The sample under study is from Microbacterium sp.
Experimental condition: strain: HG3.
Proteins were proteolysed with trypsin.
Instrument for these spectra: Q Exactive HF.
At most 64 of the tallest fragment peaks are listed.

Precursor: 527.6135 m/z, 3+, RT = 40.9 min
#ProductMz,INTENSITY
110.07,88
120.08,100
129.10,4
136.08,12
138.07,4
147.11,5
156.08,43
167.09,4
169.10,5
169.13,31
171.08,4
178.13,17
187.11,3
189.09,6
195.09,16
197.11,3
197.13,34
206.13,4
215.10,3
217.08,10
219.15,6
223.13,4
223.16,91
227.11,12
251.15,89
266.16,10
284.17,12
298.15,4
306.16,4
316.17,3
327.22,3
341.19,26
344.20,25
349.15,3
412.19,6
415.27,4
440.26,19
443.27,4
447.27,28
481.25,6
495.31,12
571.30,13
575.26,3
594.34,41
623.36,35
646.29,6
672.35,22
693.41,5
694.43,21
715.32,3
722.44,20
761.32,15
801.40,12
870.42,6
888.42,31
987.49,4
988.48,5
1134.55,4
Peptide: HIPVFVSETMVGHK
Confidence: 0.99
Also possible: -
Modified residues: none
Formula: C72H113N19O19S
Calculated monoisotopic mass: 1579.8181 Da
Precursor mass error: +0.4 ppm
Cleavages seen: 11 of 13
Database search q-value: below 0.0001
Protein match: 30S ribosomal protein S19 (rpsS, A0ACD4B4A0)
Observed mass: 1579.819 Da
Annotation: 147.11: y1, 284.17: y2, 341.19: y3, 440.26: y4, 571.30: y5, 672.35: y6, 801.40: y7, 888.42: y8, 987.49: y9, 1134.55: y10, 251.15: b2, 447.27: b4, 594.34: b5, 693.41: b6, 129.10: y1-H2O, 266.16: y2-H2O, 870.42: y8-H2O, 223.16: a2, 167.09: internal-GH-CO, 169.10: internal-VS-H2O, 169.13: internal-PV-CO, 187.11: internal-VS, 189.09: internal-SE-CO, 195.09: internal-GH, 197.13: internal-PV, 217.08: internal-SE, 344.20: internal-PVF, 443.27: internal-PVFV, 110.07: imm H, 120.08: imm F